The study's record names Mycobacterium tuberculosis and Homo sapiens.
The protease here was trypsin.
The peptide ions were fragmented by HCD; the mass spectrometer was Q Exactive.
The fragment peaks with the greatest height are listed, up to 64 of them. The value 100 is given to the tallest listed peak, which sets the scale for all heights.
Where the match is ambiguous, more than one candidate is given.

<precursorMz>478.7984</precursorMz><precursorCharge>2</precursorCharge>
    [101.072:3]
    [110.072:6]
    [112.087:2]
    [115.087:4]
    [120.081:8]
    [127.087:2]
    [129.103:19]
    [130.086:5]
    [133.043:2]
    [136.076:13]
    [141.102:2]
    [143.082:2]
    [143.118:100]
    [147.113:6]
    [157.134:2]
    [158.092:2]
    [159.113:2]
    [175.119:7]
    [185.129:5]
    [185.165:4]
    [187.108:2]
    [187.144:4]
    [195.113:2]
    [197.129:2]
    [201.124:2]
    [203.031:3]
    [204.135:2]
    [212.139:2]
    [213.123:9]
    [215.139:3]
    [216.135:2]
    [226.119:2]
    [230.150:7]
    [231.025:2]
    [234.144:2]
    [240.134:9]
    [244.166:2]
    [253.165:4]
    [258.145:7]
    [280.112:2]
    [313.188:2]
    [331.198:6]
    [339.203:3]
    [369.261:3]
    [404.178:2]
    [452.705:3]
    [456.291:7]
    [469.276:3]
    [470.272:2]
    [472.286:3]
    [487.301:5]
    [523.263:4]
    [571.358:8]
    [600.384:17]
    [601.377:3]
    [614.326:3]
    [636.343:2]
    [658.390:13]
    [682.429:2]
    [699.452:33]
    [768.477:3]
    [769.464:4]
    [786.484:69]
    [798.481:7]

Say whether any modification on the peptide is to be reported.
Yes, carbamidomethylation on the N-terminus.

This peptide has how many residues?
The peptide has 8 residues.

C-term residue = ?
Lysine, K.

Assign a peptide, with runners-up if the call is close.
1) (cam)-ISVIRPSK | 85%

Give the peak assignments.
143.118	a1
786.484	y7
699.452	y6
129.103	y1-18
600.384	y5
240.134	b2-18
456.291	int. SVIR
230.150	a2
258.145	b2
147.113	y1
331.198	y3
130.086	y1-17
487.301	y4
769.464	y7-17
339.203	b3-18
369.261	int. VIR
768.477	y7-18
470.272	y4-17
682.429	y6-17
187.108	int. SV
159.113	int. SV-28
313.188	y3-18
216.135	y2-18
234.144	y2
112.087	imm(R-17)